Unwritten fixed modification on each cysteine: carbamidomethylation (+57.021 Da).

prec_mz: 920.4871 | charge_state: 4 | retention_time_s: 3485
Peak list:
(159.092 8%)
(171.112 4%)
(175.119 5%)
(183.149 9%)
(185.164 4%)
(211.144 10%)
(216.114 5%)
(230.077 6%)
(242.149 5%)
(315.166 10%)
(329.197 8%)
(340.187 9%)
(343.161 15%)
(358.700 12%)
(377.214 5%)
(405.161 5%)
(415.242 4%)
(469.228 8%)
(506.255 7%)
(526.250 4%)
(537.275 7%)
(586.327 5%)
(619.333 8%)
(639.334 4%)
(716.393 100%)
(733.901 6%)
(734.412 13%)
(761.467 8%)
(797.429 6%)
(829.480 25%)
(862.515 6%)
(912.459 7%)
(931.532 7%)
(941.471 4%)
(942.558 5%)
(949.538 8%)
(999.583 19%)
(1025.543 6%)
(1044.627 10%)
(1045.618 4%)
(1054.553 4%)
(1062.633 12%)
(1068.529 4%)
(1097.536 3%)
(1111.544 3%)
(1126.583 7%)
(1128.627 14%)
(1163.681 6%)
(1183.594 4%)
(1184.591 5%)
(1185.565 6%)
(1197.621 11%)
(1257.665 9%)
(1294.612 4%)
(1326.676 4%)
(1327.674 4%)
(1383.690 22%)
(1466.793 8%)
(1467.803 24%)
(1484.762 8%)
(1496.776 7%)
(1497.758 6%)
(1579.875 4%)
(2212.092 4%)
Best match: IVGLHQITSITSTDITDTWEPLEEGLLPLETTR
Confidence in the match: confident, 99%
Modifications: none | Formula: C163H264N40O56 | Monoisotopic mass: 3677.9040 Da | Mass error: +4.2 ppm | Intensity explained: 69% | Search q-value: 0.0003 | Order not fixed by the main ion series: I1-I7, S12-D14, T16-E20, P21-L22
Fragment ions: 159.092 Imm-W | 171.112 int(GL) | 175.119 y1 | 183.149 int(PL-CO) | 185.164 a2 | 211.144 int(PL) | 242.149 int(QI) | 340.187 int(EPL) | 358.700 y6²⁺ | 377.214 y3 | 405.161 int(TSTD) | 415.242 y7²⁺ | 469.228 int(EPLE) | 506.255 y4 | 526.250 int(PLEEG) | 619.333 y5 | 639.334 int(PLEEGL) | 716.393 y6 | 733.901 b14²⁺ | 734.412 y13²⁺ | 761.467 b7 | 829.480 y7 | 862.515 b8 | 931.532 b9-H2O | 942.558 y8 | 949.538 b9 | 999.583 y9 | 1044.627 b10-H2O | 1045.618 b10-NH3 | 1062.633 b10 | 1097.536 b20-H2O²⁺ | 1128.627 y10 | 1163.681 b11 | 1257.665 y11 | 1466.793 b14 | 1467.803 y13 | 1579.875 b15 | 2212.092 b20

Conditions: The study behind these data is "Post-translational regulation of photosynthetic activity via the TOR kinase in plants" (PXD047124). Species: Nicotiana benthamiana. Sample details: material: leaf; treatment: vehicle (DMSO). Enzyme used for proteolysis: trypsin. Fragmentation by HCD; spectra measured on Q Exactive.